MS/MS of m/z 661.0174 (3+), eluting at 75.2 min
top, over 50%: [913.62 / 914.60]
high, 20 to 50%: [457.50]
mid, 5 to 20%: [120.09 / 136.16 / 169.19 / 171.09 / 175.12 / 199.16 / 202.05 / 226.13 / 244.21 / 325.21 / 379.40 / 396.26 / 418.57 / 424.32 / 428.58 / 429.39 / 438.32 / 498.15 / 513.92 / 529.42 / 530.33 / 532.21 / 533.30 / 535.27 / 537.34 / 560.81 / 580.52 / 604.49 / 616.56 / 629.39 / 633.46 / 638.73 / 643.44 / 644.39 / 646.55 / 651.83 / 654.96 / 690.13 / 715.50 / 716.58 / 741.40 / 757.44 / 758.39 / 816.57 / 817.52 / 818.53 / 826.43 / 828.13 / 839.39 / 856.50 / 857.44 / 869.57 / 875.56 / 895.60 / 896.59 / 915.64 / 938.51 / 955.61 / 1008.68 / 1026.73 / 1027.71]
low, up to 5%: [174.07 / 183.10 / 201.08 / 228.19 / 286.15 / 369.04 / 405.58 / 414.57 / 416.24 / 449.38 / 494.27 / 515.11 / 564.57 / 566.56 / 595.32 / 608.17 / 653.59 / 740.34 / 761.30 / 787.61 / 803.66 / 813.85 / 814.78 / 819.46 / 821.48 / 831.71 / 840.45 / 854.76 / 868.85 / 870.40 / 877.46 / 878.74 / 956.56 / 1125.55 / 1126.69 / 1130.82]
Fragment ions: 529.42: y4, 644.39: y5 +D, 715.50: y6 +A, 816.57: y7 +T, 913.62: y8 +P, 457.50: y8++, 1026.73: y9 +I, 513.92: y9++, 532.21: b5, 629.39: b6 +P, 757.44: b7 +Q, 379.40: b7++, 856.50: b8 +V, 955.61: b9 +V, 740.34: b7-NH3, 839.39: b8-NH3, 938.51: b9-NH3, 758.39: b7 isotope, 817.52: y7 isotope, 840.45: b8-NH3 isotope, 857.44: b8 isotope, 914.60: y8 isotope, 956.56: b9 isotope
First choice: NSSDQPQVVIPTADLIQR
Conf.: 99%
Calculated mass: 1980.0276 Da; Mass error: +1.4 ppm; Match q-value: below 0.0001; Protein's organism: Toxoplasma gondii; Precursor neutral mass: 1980.030 Da

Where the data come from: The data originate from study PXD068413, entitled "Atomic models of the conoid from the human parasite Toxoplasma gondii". The material is from Toxoplasma gondii. Isolated conoid preparation run on 12% Bis-Tris SDS-PAGE, lanes cut into three sections and pooled, in-gel trypsin digestion; 2 h gradient on C18 CSH nanocolumn, Orbitrap Eclipse OT-IT-HCD. Enzyme: trypsin. The mass spectrometer was Orbitrap Eclipse. The fragment scans are low resolution (about ±0.5 m/z).